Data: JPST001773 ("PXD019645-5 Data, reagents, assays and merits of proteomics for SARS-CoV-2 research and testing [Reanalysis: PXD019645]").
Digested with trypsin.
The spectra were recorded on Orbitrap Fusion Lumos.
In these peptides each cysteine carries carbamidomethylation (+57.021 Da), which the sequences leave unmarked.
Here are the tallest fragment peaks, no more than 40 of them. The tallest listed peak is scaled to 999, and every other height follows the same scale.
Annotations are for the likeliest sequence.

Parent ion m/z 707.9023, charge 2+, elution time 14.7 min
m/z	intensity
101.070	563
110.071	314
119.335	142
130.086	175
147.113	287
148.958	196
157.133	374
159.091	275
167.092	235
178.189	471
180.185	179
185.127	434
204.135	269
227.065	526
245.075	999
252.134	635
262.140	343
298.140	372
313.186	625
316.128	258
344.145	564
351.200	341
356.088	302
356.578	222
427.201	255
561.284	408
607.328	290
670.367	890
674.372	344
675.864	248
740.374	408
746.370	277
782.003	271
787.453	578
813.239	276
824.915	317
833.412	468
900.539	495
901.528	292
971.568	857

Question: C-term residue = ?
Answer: Residue: lysine (K).

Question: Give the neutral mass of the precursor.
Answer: 1413.790 Da, calculated as (m/z − 1.00728) × 2.

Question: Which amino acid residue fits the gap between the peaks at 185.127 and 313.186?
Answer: A gap of 128.059 fits glutamine (Q), residue mass 128.059.

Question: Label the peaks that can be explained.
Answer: [(147.113, "y1 +K"), (262.140, "y2 +D"), (561.284, "y5 +AEV"), (674.372, "y6 +L"), (787.453, "y7 +L"), (900.539, "y8 +I"), (971.568, "y9 +A"), (185.127, "b2 +LA"), (313.186, "b3 +Q"), (130.086, "y1-NH3"), (607.328, "y11-NH3 2+"), (427.201, "b4-NH3"), (157.133, "a2"), (344.145, "internal-EVD"), (101.070, "immonium Q")]

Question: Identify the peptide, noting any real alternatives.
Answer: {"LAQMAILLAEVDK": 0.99}

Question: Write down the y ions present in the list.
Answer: y1, y2, y5, y6, y7, y8 and y9.

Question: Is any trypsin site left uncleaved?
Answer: No, none.

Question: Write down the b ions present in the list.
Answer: b2 and b3.